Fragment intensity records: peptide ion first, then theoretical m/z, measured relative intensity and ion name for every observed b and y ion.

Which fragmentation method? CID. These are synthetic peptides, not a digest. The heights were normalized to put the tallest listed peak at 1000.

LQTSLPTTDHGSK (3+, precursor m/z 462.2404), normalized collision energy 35
* productMz:147.11 RelativeIntensity:8 assignment:y1
* productMz:214.62 RelativeIntensity:22 assignment:y4^2
* productMz:234.14 RelativeIntensity:5 assignment:y2
* productMz:242.15 RelativeIntensity:221 assignment:b2
* productMz:272.13 RelativeIntensity:17 assignment:y5^2
* productMz:291.17 RelativeIntensity:17 assignment:y3
* productMz:322.65 RelativeIntensity:33 assignment:y6^2
* productMz:343.20 RelativeIntensity:33 assignment:b3
* productMz:373.18 RelativeIntensity:2 assignment:y7^2
* productMz:421.70 RelativeIntensity:174 assignment:y8^2
* productMz:428.23 RelativeIntensity:36 assignment:y4
* productMz:478.25 RelativeIntensity:43 assignment:y9^2
* productMz:521.76 RelativeIntensity:78 assignment:y10^2
* productMz:543.25 RelativeIntensity:71 assignment:y5
* productMz:543.31 RelativeIntensity:71 assignment:b5
* productMz:547.78 RelativeIntensity:8 assignment:b10^2
* productMz:572.29 RelativeIntensity:1000 assignment:y11^2
* productMz:576.29 RelativeIntensity:7 assignment:b11^2
* productMz:619.80 RelativeIntensity:10 assignment:b12^2
* productMz:636.31 RelativeIntensity:48 assignment:y12^2
* productMz:640.37 RelativeIntensity:4 assignment:b6
* productMz:644.30 RelativeIntensity:46 assignment:y6
* productMz:741.41 RelativeIntensity:3 assignment:b7
* productMz:745.35 RelativeIntensity:23 assignment:y7
* productMz:842.40 RelativeIntensity:73 assignment:y8
* productMz:842.46 RelativeIntensity:73 assignment:b8
* productMz:955.48 RelativeIntensity:2 assignment:y9
* productMz:957.49 RelativeIntensity:2 assignment:b9
* productMz:1042.52 RelativeIntensity:2 assignment:y10

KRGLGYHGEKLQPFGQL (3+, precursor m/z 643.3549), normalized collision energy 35
* productMz:228.16 RelativeIntensity:18 assignment:b4^2
* productMz:260.16 RelativeIntensity:1 assignment:y2
* productMz:342.22 RelativeIntensity:7 assignment:b3
* productMz:465.77 RelativeIntensity:27 assignment:y8^2
* productMz:530.30 RelativeIntensity:16 assignment:y9^2
* productMz:563.81 RelativeIntensity:334 assignment:b10^2
* productMz:675.39 RelativeIntensity:268 assignment:b6
* productMz:684.38 RelativeIntensity:1000 assignment:b12^2
* productMz:689.36 RelativeIntensity:47 assignment:y6
* productMz:708.87 RelativeIntensity:15 assignment:y12^2
* productMz:732.91 RelativeIntensity:82 assignment:b13^2
* productMz:737.38 RelativeIntensity:13 assignment:y13^2
* productMz:793.92 RelativeIntensity:15 assignment:y14^2
* productMz:806.44 RelativeIntensity:569 assignment:b14^2
* productMz:812.45 RelativeIntensity:221 assignment:b7
* productMz:822.43 RelativeIntensity:36 assignment:y15^2
* productMz:834.95 RelativeIntensity:664 assignment:b15^2
* productMz:869.47 RelativeIntensity:17 assignment:b8
* productMz:900.48 RelativeIntensity:228 assignment:y16^2
* productMz:930.54 RelativeIntensity:46 assignment:y8
* productMz:998.52 RelativeIntensity:31 assignment:b9
* productMz:1059.58 RelativeIntensity:27 assignment:y9
* productMz:1116.60 RelativeIntensity:143 assignment:y10
* productMz:1126.61 RelativeIntensity:5 assignment:b10
* productMz:1239.70 RelativeIntensity:3 assignment:b11
* productMz:1253.66 RelativeIntensity:2 assignment:y11
* productMz:1367.75 RelativeIntensity:4 assignment:b12
* productMz:1416.73 RelativeIntensity:1 assignment:y12
* productMz:1464.81 RelativeIntensity:1 assignment:b13
* productMz:1611.88 RelativeIntensity:1 assignment:b14
* productMz:1643.85 RelativeIntensity:1 assignment:y15

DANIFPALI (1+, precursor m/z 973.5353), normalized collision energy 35
* productMz:301.11 RelativeIntensity:13 assignment:b3
* productMz:316.22 RelativeIntensity:18 assignment:y3
* productMz:413.28 RelativeIntensity:910 assignment:y4
* productMz:414.20 RelativeIntensity:48 assignment:b4
* productMz:560.34 RelativeIntensity:391 assignment:y5
* productMz:561.27 RelativeIntensity:309 assignment:b5
* productMz:658.32 RelativeIntensity:23 assignment:b6
* productMz:673.43 RelativeIntensity:34 assignment:y6
* productMz:729.36 RelativeIntensity:198 assignment:b7
* productMz:787.47 RelativeIntensity:34 assignment:y7
* productMz:842.44 RelativeIntensity:1000 assignment:b8
* productMz:858.51 RelativeIntensity:4 assignment:y8

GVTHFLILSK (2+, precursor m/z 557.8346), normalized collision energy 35
* productMz:157.10 RelativeIntensity:2 assignment:b2
* productMz:234.14 RelativeIntensity:141 assignment:y2
* productMz:258.14 RelativeIntensity:25 assignment:b3
* productMz:271.64 RelativeIntensity:1 assignment:b5^2
* productMz:287.20 RelativeIntensity:1 assignment:y5^2
* productMz:328.18 RelativeIntensity:1 assignment:b6^2
* productMz:347.23 RelativeIntensity:170 assignment:y3
* productMz:384.72 RelativeIntensity:6 assignment:b7^2
* productMz:395.20 RelativeIntensity:66 assignment:b4
* productMz:429.27 RelativeIntensity:554 assignment:y7^2
* productMz:441.27 RelativeIntensity:8 assignment:b8^2
* productMz:460.31 RelativeIntensity:132 assignment:y4
* productMz:479.79 RelativeIntensity:1000 assignment:y8^2
* productMz:529.32 RelativeIntensity:40 assignment:y9^2
* productMz:542.27 RelativeIntensity:85 assignment:b5
* productMz:573.40 RelativeIntensity:199 assignment:y5
* productMz:655.36 RelativeIntensity:133 assignment:b6
* productMz:720.47 RelativeIntensity:514 assignment:y6
* productMz:768.44 RelativeIntensity:240 assignment:b7
* productMz:857.52 RelativeIntensity:185 assignment:y7
* productMz:881.52 RelativeIntensity:206 assignment:b8
* productMz:958.57 RelativeIntensity:143 assignment:y8
* productMz:968.56 RelativeIntensity:81 assignment:b9
* productMz:1057.64 RelativeIntensity:1 assignment:y9

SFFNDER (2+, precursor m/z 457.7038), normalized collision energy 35
* productMz:175.12 RelativeIntensity:16 assignment:y1
* productMz:235.11 RelativeIntensity:318 assignment:b2
* productMz:267.12 RelativeIntensity:1 assignment:y4^2
* productMz:304.16 RelativeIntensity:100 assignment:y2
* productMz:340.65 RelativeIntensity:77 assignment:y5^2
* productMz:382.18 RelativeIntensity:64 assignment:b3
* productMz:414.19 RelativeIntensity:35 assignment:y6^2
* productMz:419.19 RelativeIntensity:44 assignment:y3
* productMz:496.22 RelativeIntensity:16 assignment:b4
* productMz:533.23 RelativeIntensity:173 assignment:y4
* productMz:611.25 RelativeIntensity:67 assignment:b5
* productMz:680.30 RelativeIntensity:1000 assignment:y5
* productMz:740.29 RelativeIntensity:6 assignment:b6
* productMz:827.37 RelativeIntensity:2 assignment:y6

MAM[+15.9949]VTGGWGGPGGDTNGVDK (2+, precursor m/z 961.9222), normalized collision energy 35
* productMz:350.12 RelativeIntensity:55 assignment:b3
* productMz:361.21 RelativeIntensity:17 assignment:y3
* productMz:418.23 RelativeIntensity:46 assignment:y4
* productMz:449.19 RelativeIntensity:34 assignment:b4
* productMz:532.27 RelativeIntensity:86 assignment:y5
* productMz:537.25 RelativeIntensity:5 assignment:y12^2
* productMz:550.24 RelativeIntensity:79 assignment:b5
* productMz:607.26 RelativeIntensity:51 assignment:b6
* productMz:630.29 RelativeIntensity:15 assignment:y13^2
* productMz:633.32 RelativeIntensity:163 assignment:y6
* productMz:664.28 RelativeIntensity:96 assignment:b7
* productMz:687.31 RelativeIntensity:20 assignment:y15^2
* productMz:748.35 RelativeIntensity:58 assignment:y7
* productMz:787.37 RelativeIntensity:87 assignment:y17^2
* productMz:805.37 RelativeIntensity:101 assignment:y8
* productMz:850.36 RelativeIntensity:409 assignment:b8
* productMz:860.88 RelativeIntensity:136 assignment:y18^2
* productMz:862.39 RelativeIntensity:73 assignment:y9
* productMz:896.40 RelativeIntensity:49 assignment:y19^2
* productMz:907.38 RelativeIntensity:211 assignment:b9
* productMz:959.44 RelativeIntensity:7 assignment:y10
* productMz:964.40 RelativeIntensity:5 assignment:b10
* productMz:1016.46 RelativeIntensity:429 assignment:y11
* productMz:1073.49 RelativeIntensity:1000 assignment:y12
* productMz:1118.48 RelativeIntensity:45 assignment:b12
* productMz:1175.50 RelativeIntensity:57 assignment:b13
* productMz:1259.57 RelativeIntensity:220 assignment:y13
* productMz:1290.52 RelativeIntensity:102 assignment:b14
* productMz:1316.59 RelativeIntensity:261 assignment:y14
* productMz:1373.61 RelativeIntensity:465 assignment:y15
* productMz:1391.57 RelativeIntensity:49 assignment:b15
* productMz:1474.66 RelativeIntensity:343 assignment:y16
* productMz:1505.61 RelativeIntensity:58 assignment:b16
* productMz:1562.64 RelativeIntensity:21 assignment:b17
* productMz:1573.72 RelativeIntensity:96 assignment:y17
* productMz:1661.70 RelativeIntensity:93 assignment:b18
* productMz:1720.76 RelativeIntensity:8 assignment:y18
* productMz:1776.73 RelativeIntensity:70 assignment:b19

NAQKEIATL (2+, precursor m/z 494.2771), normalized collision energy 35
* productMz:186.09 RelativeIntensity:95 assignment:b2
* productMz:233.15 RelativeIntensity:368 assignment:y2
* productMz:286.15 RelativeIntensity:61 assignment:b5^2
* productMz:304.19 RelativeIntensity:155 assignment:y3
* productMz:314.15 RelativeIntensity:102 assignment:b3
* productMz:337.71 RelativeIntensity:3 assignment:y6^2
* productMz:342.69 RelativeIntensity:7 assignment:b6^2
* productMz:378.21 RelativeIntensity:45 assignment:b7^2
* productMz:401.74 RelativeIntensity:62 assignment:y7^2
* productMz:417.27 RelativeIntensity:24 assignment:y4
* productMz:428.73 RelativeIntensity:1000 assignment:b8^2
* productMz:437.26 RelativeIntensity:96 assignment:y8^2
* productMz:442.24 RelativeIntensity:51 assignment:b4
* productMz:546.31 RelativeIntensity:25 assignment:y5
* productMz:571.28 RelativeIntensity:60 assignment:b5
* productMz:674.41 RelativeIntensity:203 assignment:y6
* productMz:684.37 RelativeIntensity:400 assignment:b6
* productMz:755.40 RelativeIntensity:598 assignment:b7
* productMz:802.47 RelativeIntensity:254 assignment:y7
* productMz:856.45 RelativeIntensity:214 assignment:b8
* productMz:873.50 RelativeIntensity:6 assignment:y8

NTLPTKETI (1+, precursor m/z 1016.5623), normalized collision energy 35
* productMz:329.18 RelativeIntensity:8 assignment:b3
* productMz:362.19 RelativeIntensity:1 assignment:y3
* productMz:426.23 RelativeIntensity:3 assignment:b4
* productMz:490.29 RelativeIntensity:63 assignment:y4
* productMz:527.28 RelativeIntensity:10 assignment:b5
* productMz:591.33 RelativeIntensity:15 assignment:y5
* productMz:655.38 RelativeIntensity:24 assignment:b6
* productMz:688.39 RelativeIntensity:1000 assignment:y6
* productMz:784.42 RelativeIntensity:318 assignment:b7
* productMz:801.47 RelativeIntensity:156 assignment:y7
* productMz:885.47 RelativeIntensity:243 assignment:b8
* productMz:902.52 RelativeIntensity:37 assignment:y8

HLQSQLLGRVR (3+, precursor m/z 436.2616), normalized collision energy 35
* productMz:175.12 RelativeIntensity:41 assignment:y1
* productMz:190.11 RelativeIntensity:2 assignment:b3^2
* productMz:215.65 RelativeIntensity:4 assignment:y3^2
* productMz:244.16 RelativeIntensity:5 assignment:y4^2
* productMz:251.15 RelativeIntensity:263 assignment:b2
* productMz:274.19 RelativeIntensity:13 assignment:y2
* productMz:297.65 RelativeIntensity:8 assignment:b5^2
* productMz:300.70 RelativeIntensity:13 assignment:y5^2
* productMz:354.20 RelativeIntensity:10 assignment:b6^2
* productMz:357.24 RelativeIntensity:12 assignment:y6^2
* productMz:379.21 RelativeIntensity:25 assignment:b3
* productMz:410.74 RelativeIntensity:2 assignment:b7^2
* productMz:421.27 RelativeIntensity:31 assignment:y7^2
* productMz:430.29 RelativeIntensity:221 assignment:y3
* productMz:439.25 RelativeIntensity:1 assignment:b8^2
* productMz:464.79 RelativeIntensity:80 assignment:y8^2
* productMz:466.24 RelativeIntensity:6 assignment:b4
* productMz:487.31 RelativeIntensity:37 assignment:y4
* productMz:517.30 RelativeIntensity:50 assignment:b9^2
* productMz:528.82 RelativeIntensity:863 assignment:y9^2
* productMz:566.83 RelativeIntensity:29 assignment:b10^2
* productMz:585.36 RelativeIntensity:1000 assignment:y10^2
* productMz:594.30 RelativeIntensity:40 assignment:b5
* productMz:600.39 RelativeIntensity:32 assignment:y5
* productMz:707.38 RelativeIntensity:33 assignment:b6
* productMz:713.48 RelativeIntensity:3 assignment:y6
* productMz:820.47 RelativeIntensity:1 assignment:b7
* productMz:841.54 RelativeIntensity:1 assignment:y7
* productMz:877.49 RelativeIntensity:2 assignment:b8
* productMz:928.57 RelativeIntensity:1 assignment:y8
* productMz:1033.59 RelativeIntensity:1 assignment:b9

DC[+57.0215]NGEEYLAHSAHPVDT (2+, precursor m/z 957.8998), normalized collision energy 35
* productMz:276.06 RelativeIntensity:2 assignment:b2
* productMz:334.16 RelativeIntensity:5 assignment:y3
* productMz:390.11 RelativeIntensity:7 assignment:b3
* productMz:431.21 RelativeIntensity:262 assignment:y4
* productMz:432.20 RelativeIntensity:38 assignment:y8^2
* productMz:447.13 RelativeIntensity:17 assignment:b4
* productMz:524.26 RelativeIntensity:4 assignment:y10^2
* productMz:568.27 RelativeIntensity:55 assignment:y5
* productMz:576.17 RelativeIntensity:31 assignment:b5
* productMz:595.23 RelativeIntensity:10 assignment:b10^2
* productMz:605.80 RelativeIntensity:12 assignment:y11^2
* productMz:639.31 RelativeIntensity:42 assignment:y6
* productMz:670.32 RelativeIntensity:27 assignment:y12^2
* productMz:674.27 RelativeIntensity:2 assignment:b12^2
* productMz:705.21 RelativeIntensity:25 assignment:b6
* productMz:726.34 RelativeIntensity:220 assignment:y7
* productMz:734.84 RelativeIntensity:32 assignment:y13^2
* productMz:742.80 RelativeIntensity:172 assignment:b13^2
* productMz:763.35 RelativeIntensity:46 assignment:y14^2
* productMz:791.32 RelativeIntensity:71 assignment:b14^2
* productMz:820.37 RelativeIntensity:102 assignment:y15^2
* productMz:840.86 RelativeIntensity:424 assignment:b15^2
* productMz:863.40 RelativeIntensity:307 assignment:y8
* productMz:868.28 RelativeIntensity:46 assignment:b7
* productMz:898.37 RelativeIntensity:1000 assignment:b16^2
* productMz:900.39 RelativeIntensity:449 assignment:y16^2
* productMz:934.44 RelativeIntensity:306 assignment:y9
* productMz:981.36 RelativeIntensity:45 assignment:b8
* productMz:1047.52 RelativeIntensity:161 assignment:y10
* productMz:1052.40 RelativeIntensity:64 assignment:b9
* productMz:1189.46 RelativeIntensity:212 assignment:b10
* productMz:1210.59 RelativeIntensity:142 assignment:y11
* productMz:1276.49 RelativeIntensity:62 assignment:b11
* productMz:1339.63 RelativeIntensity:88 assignment:y12
* productMz:1347.53 RelativeIntensity:103 assignment:b12
* productMz:1468.67 RelativeIntensity:46 assignment:y13
* productMz:1484.59 RelativeIntensity:603 assignment:b13
* productMz:1525.69 RelativeIntensity:32 assignment:y14
* productMz:1639.73 RelativeIntensity:12 assignment:y15